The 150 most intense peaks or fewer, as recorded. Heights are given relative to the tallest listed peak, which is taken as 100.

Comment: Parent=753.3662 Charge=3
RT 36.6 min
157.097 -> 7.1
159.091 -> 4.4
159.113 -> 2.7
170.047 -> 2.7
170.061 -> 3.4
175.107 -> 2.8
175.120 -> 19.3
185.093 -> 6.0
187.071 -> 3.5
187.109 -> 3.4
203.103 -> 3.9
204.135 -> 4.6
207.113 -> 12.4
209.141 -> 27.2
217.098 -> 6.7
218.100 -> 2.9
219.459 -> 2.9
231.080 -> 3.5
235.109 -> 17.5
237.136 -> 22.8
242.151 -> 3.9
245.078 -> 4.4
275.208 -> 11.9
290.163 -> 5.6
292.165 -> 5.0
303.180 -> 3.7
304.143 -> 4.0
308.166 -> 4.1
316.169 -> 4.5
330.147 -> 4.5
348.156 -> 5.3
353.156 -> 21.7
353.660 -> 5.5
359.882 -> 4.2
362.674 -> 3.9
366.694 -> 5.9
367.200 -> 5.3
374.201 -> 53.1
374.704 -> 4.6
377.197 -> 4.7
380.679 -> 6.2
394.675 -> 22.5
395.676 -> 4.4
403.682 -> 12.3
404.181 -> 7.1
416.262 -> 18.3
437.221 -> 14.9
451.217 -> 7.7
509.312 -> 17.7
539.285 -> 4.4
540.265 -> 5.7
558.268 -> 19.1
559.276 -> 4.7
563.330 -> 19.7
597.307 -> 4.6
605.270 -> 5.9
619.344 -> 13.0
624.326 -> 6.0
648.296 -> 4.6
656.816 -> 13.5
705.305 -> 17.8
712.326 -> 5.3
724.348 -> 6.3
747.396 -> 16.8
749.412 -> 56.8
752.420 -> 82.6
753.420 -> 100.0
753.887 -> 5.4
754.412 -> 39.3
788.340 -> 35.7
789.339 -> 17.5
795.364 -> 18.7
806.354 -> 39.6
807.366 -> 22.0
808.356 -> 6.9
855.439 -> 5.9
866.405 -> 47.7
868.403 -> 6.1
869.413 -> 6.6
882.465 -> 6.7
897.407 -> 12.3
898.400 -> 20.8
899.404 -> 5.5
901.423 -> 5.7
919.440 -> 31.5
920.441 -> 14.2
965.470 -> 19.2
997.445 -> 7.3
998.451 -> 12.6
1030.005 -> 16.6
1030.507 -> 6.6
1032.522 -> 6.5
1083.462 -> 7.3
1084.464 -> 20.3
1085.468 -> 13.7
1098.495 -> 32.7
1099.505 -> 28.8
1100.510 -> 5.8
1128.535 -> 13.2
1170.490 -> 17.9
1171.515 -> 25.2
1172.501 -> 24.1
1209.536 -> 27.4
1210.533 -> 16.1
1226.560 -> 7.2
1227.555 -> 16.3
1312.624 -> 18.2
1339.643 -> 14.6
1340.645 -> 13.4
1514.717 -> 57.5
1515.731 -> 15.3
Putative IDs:
  HVASYM(ox)TLLQTEDEDAYKK (0.99)
Elemental formula: C98H152N24O35S
Precursor mass error: +8.6 ppm
Share of listed intensity explained: 34%
Bond coverage: 14 of 18
Source protein: Large ribosomal subunit protein uL18 (rpl5, Q54XX3)
Protein positions: 203-221
Precursor neutral mass: 2257.077 Da
Annotated peaks:
y2	275.208
y4	509.312
y5	624.326
y6^2	377.197
y7	868.403
y8	997.445
y9	1098.495
y10	1226.560
y11	1339.643
b2	237.136
b3	308.166
b5	558.268
b6	705.305
b6^2	353.156
b7	806.354
b7^2	403.682
b8	919.440
b9	1032.522
y10-17	1209.536
y10-17^2	605.270
b3-18	290.163
b5-18	540.265
b7-18	788.340
b7-18^2	394.675
b8-64	855.439
b8-18	901.423
b8-18^2	451.217
a2	209.141
b6^2 iso1	353.660
b7^2 iso1	404.181
b5 iso1	559.276
b7-18 iso1	789.339
y7 iso1	869.413
b8 iso1	920.441
y9 iso1	1099.505
y9 iso2	1100.510
y10-17 iso1	1210.533
y11 iso1	1340.645
Probable co-eluting peptide: FSVSGEGEGDATYGK, charge 2, m/z 752.34; its peaks: y2 204.135, b2 235.109, y3 367.200, y5 539.285, y11 1083.462, y12 1170.490

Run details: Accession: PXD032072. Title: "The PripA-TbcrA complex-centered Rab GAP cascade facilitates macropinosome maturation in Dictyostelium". The sample derives from Dictyostelium discoideum. Proteins were cut into peptides with trypsin. Acquisition details: instrument Q Exactive, fragmentation HCD.